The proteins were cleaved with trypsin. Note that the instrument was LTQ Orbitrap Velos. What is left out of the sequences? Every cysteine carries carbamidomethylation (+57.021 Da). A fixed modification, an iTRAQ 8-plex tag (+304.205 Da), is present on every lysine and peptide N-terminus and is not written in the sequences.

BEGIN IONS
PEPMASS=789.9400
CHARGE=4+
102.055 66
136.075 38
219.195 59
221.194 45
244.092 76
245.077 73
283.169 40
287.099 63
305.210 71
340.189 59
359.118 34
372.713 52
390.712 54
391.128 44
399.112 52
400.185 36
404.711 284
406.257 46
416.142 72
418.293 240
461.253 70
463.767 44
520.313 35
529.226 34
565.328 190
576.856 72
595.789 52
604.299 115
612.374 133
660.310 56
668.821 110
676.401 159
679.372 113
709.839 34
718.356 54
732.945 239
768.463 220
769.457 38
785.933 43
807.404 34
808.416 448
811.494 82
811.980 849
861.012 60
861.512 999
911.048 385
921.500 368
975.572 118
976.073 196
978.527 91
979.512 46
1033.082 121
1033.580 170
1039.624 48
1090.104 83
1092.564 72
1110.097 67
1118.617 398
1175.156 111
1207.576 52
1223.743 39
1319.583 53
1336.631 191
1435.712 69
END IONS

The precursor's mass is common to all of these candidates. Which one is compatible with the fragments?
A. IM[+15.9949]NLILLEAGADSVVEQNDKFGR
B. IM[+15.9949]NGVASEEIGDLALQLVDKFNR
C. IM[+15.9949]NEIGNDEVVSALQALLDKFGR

Option C, IM[+15.9949]NEIGNDEVVSALQALLDKFGR. Per candidate, the matched b and y ions number 6 for A, 3 for B and 27 for C.

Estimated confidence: secure
Peak assignments: 406.257 (y4++) | 463.767 (y5++ +D) | 1039.624 (y6 +L) | 520.313 (y6++) | 576.856 (y7++ +L) | 1223.743 (y8 +A) | 612.374 (y8++) | 676.401 (y9++ +Q) | 732.945 (y10++ +L) | 768.463 (y11++ +A) | 811.980 (y12++ +S) | 861.512 (y13++ +V) | 911.048 (y14++ +V) | 975.572 (y15++ +E) | 1033.082 (y16++ +D) | 1090.104 (y17++ +N) | 1118.617 (y18++ +G) | 1175.156 (y19++ +I) | 418.293 (b1 +I) | 565.328 (b2 +M[+15.9949]) | 679.372 (b3 +N) | 808.416 (b4 +E) | 921.500 (b5 +I) | 978.527 (b6 +G) | 1092.564 (b7 +N) | 1336.631 (b9 +DE) | 1435.712 (b10 +V) | 1110.097 (y18-NH3++) | 244.092 (int. NE) | 245.077 (int. DE) | 287.099 (int. GND) | 359.118 (int. NDE) | 391.128 (int. M[+15.9949]NE) | 400.185 (int. IGND) | 416.142 (int. GNDE) | 102.055 (immonium E) | 305.210 (whole tag) | 976.073 (y15++ iso1) | 1033.580 (y16++ iso1)